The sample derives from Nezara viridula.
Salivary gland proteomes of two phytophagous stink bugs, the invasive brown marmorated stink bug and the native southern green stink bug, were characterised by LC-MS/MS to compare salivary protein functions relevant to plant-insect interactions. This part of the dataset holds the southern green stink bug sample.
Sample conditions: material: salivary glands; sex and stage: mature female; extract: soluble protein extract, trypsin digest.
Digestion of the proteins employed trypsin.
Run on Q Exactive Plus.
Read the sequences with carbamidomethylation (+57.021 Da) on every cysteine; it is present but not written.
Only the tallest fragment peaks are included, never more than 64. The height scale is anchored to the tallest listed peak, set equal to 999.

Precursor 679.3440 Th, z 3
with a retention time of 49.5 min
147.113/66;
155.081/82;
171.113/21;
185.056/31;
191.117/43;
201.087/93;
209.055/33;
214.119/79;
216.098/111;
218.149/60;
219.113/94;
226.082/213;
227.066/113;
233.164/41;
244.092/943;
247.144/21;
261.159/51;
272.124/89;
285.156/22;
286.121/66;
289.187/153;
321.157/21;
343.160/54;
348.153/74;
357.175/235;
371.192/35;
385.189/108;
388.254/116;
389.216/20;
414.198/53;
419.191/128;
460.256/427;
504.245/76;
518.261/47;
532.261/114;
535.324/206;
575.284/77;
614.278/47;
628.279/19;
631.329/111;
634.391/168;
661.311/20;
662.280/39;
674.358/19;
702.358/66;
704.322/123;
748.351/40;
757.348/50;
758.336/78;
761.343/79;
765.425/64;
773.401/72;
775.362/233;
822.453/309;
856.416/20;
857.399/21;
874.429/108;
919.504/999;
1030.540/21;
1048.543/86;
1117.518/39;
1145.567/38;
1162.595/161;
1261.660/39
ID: DQIFAEAVNEPGMVFVAAK
Assignment confidence: confident, 99%
Mods: none; Calculated mass: 2035.0085 Da; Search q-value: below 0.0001; Protein match: Peptidase A1 domain-containing protein (NEZAVI_LOCUS11363, A0A9P0HI60); Location: 162-180; Taxon: Nezara viridula; Observed mass: 2035.010 Da; Order taken from the database: D1-Q2
Matched peaks: 147.11: y1+, 155.08: internal-PG, 171.11: internal-AV, 191.12: internal-FA-CO, 201.09: internal-AE, 214.12: internal-VN, 216.10: a2+, 218.15: y2+, 219.11: internal-FA, 226.08: b2-H2O+, 227.07: b2-NH3+, 233.16: internal-IF-CO, 244.09: b2+, 247.14: internal-VF, 261.16: internal-IF, 272.12: internal-AEA, 285.16: internal-AVN, 286.12: internal-PGM, 289.19: y3+, 343.16: internal-VNE, 348.15: internal-FAE, 357.18: b3+, 371.19: internal-AEAV, 385.19: internal-PGMV, 388.25: y4+, 389.22: internal-QIF, 414.20: internal-EAVN, 419.19: internal-FAEA, 460.26: y9++, 504.25: b4+, 532.26: internal-PGMVF, 535.32: y5+, 575.28: b5+, 631.33: y12++, 634.39: y6+, 704.32: b6+, 757.35: b7-H2O+, 758.34: b7-NH3+, 765.43: y7+, 775.36: b7+, 822.45: y8+, 856.42: b8-H2O+, 857.40: b8-NH3+, 874.43: b8+, 919.50: y9+, 1030.54: y10-H2O+, 1048.54: y10+, 1117.52: b10+, 1145.57: y11-NH3+, 1162.60: y11+, 1261.66: y12+